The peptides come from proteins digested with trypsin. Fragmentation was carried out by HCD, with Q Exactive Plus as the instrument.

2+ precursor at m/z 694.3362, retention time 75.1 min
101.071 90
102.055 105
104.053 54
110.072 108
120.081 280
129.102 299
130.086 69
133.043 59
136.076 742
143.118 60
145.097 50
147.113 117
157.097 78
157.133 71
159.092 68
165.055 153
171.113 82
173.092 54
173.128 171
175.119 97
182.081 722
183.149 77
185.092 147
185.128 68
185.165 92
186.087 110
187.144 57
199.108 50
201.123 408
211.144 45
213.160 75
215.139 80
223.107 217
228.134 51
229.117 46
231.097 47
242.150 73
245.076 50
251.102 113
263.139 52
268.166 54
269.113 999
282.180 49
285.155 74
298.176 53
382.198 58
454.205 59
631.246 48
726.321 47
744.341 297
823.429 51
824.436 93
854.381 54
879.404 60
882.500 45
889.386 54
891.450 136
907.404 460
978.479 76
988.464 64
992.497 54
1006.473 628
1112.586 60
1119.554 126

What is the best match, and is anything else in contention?
- KEEDELYVISY [confident]

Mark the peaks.
y2 (269.113) | immonium Y (136.076) | y1 (182.081) | b8 (1006.473) | b7 (907.404) | IS internal (201.123) | b6 (744.341) | IS-CO internal (173.128) | b9 (1119.554) | y2-H2O (251.102) | immonium E (102.055) | VI-CO internal (185.165) | a8 (978.479) | VI internal (213.160) | b8-H2O (988.464) | a7 (879.404) | b7(2+) (454.205) | y3 (382.198) | b7-H2O (889.386) | YV internal (263.139) | ED internal (245.076)

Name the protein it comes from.
Ribosomal protein L17 (GL50803_0098056, A8BE76, Giardia intestinalis), residues 107 to 117.

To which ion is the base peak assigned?
m/z 269.113: y2, the last 2 residues (SY), charge 1+.

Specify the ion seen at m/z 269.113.
What appears at m/z 269.113 is y2, namely the last 2 residues (SY), charge 1+.